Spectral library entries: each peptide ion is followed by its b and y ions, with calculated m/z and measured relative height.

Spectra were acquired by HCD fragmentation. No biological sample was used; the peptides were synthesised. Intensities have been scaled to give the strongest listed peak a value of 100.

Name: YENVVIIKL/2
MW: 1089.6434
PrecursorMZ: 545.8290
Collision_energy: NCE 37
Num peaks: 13
132.102 4 y1+
260.197 100 y2+
293.113 71 b2+
373.281 32 y3+
407.156 43 b3+
486.365 17 y4+
506.225 17 b4+
585.433 18 y5+
605.293 6 b5+
684.502 3 y6+
718.377 1 b6+
798.545 11 y7+
927.587 4 y8+

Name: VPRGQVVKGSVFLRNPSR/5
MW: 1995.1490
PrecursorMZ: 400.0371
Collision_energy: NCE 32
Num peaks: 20
175.119 27 y1+
197.128 3 b2+
262.151 3 y2+
269.658 5 b5++
315.178 2 y5++
359.204 7 y3+
359.205 7 y9+++
371.720 7 y6++
420.911 8 y11+++
445.254 16 y7++
453.933 2 y12+++
473.247 6 y4+
494.788 6 y8++
504.801 3 b10++
538.304 53 y9++
538.310 53 b5+
566.815 100 y10++
630.862 71 y11++
637.378 24 b6+
680.396 13 y12++

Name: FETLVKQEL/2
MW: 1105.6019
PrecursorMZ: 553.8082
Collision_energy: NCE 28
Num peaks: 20
132.102 19 y1+
261.145 3 y2+
277.118 100 b2+
365.229 1 y6++
378.166 32 b3+
389.203 11 y3+
415.753 3 y7++
423.740 2 b7++
480.274 1 y8++
488.261 5 b8++
491.250 8 b4+
517.298 56 y4+
590.318 7 b5+
616.366 55 y5+
718.413 2 b6+
729.451 23 y6+
830.498 80 y7+
846.472 8 b7+
959.541 10 y8+
975.515 12 b8+

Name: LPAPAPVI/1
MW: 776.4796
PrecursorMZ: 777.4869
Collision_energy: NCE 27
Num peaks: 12
211.144 6 b2+
231.170 3 y2+
282.181 18 b3+
328.223 94 y3+
379.234 9 b4+
399.260 6 y4+
450.271 67 b5+
496.313 100 y5+
547.324 7 b6+
567.350 19 y6+
646.392 19 b7+
664.403 25 y7+

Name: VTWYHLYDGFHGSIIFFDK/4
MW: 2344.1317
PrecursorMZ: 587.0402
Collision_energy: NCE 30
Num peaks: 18
147.113 50 y1+
201.123 56 b2+
262.140 19 y2+
409.208 17 y3+
532.282 48 y9++
556.277 61 y4+
599.298 74 y15+++
634.327 64 y11++
653.653 45 y16+++
669.361 64 y5+
710.328 19 b11++
715.679 44 y17+++
749.362 100 y18+++
773.372 55 y13++
829.914 68 y14++
898.444 78 y15++
926.498 72 y8+
979.975 39 y16++

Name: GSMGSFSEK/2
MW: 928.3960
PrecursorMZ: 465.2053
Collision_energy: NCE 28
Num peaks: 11
145.061 9 b2+
147.113 8 y1+
276.101 2 b3+
276.155 3 y2+
333.123 1 b4+
363.187 8 y3+
393.179 12 y7++
510.256 7 y4+
597.288 15 y5+
654.309 100 y6+
785.350 34 y7+

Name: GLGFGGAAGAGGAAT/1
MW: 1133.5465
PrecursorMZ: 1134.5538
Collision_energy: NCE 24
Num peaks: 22
228.134 1 b3+
375.203 1 b4+
376.183 2 y5+
432.224 1 b5+
447.220 3 y6+
489.246 1 b6+
504.241 25 y7+
560.283 7 b7+
575.278 49 y8+
631.320 37 b8+
646.315 15 y9+
688.341 18 b9+
703.337 16 y10+
759.378 58 b10+
760.358 27 y11+
816.400 24 b11+
873.421 22 b12+
907.427 10 y12+
944.458 70 b13+
964.448 39 y13+
1015.496 100 b14+
1077.532 1 y14+

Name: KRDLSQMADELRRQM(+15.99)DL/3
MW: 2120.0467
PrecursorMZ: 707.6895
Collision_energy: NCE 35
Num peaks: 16
132.102 30 y1+
247.129 20 y2+
285.203 25 b2+
364.706 19 b6++
400.230 31 b3+
417.716 18 y6++
430.226 25 b7++
474.258 31 y7++
523.258 33 b9++
538.779 67 y8++
722.372 21 b12++
728.405 51 b6+
859.445 15 b7+
918.933 20 y15++
1045.510 100 b9+
1174.552 31 b10+